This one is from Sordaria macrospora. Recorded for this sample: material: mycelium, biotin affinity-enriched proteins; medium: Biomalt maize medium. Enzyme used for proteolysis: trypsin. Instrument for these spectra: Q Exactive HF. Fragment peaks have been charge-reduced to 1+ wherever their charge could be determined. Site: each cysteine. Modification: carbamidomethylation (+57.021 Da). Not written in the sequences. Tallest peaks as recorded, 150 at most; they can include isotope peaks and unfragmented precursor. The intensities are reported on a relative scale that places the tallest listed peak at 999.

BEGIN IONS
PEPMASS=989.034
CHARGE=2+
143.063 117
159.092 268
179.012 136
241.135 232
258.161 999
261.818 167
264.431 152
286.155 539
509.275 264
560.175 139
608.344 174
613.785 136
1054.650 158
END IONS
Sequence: WVLDNSLLDTIVVGFASK
Certainty: possible
Alternatives: nothing close
Precursor neutral mass: 1976.053 Da
Matched peaks: 509.275 is y5 | 608.344 is y6 +V | 286.155 is b2 +WV | 258.161 is a2 | 159.092 is Imm-W